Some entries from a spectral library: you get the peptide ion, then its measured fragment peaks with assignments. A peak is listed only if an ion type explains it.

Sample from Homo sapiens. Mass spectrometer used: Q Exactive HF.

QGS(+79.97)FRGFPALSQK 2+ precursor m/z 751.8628
{1259.6316, 12} <b12-H3PO4 M+1>
{1258.6317, 11} <b12-H3PO4>
{1130.5745, 13} <b11-H3PO4>
{1043.5432, 24} <b10-H3PO4>
{930.4576, 15} <b9-H3PO4>
{843.3179, 14} <b7-NH3>
{762.3674, 13} <b7-H3PO4>
{743.3509, 18} <p-NH3^2+>
{742.8580, 12} <p-H2O^2+>
{702.8732, 100} <p-H3PO4^2+>
{643.3774, 25} <y6>
{610.3324, 15} <y11-H3PO4^2+>
{575.8220, 15} <y10^2+>
{475.2873, 13} <y4>
{362.2033, 51} <y3>
{275.1716, 17} <y2>
{258.1450, 33} <y2-NH3>
{257.1610, 21} <y2-H2O>
{216.0980, 16} <internal SQ>
{147.1128, 45} <y1>
{130.0865, 25} <y1-NH3>
{129.1024, 57} <y1-H2O>
{101.0714, 17} <a1>
Confidence: very strong, 99%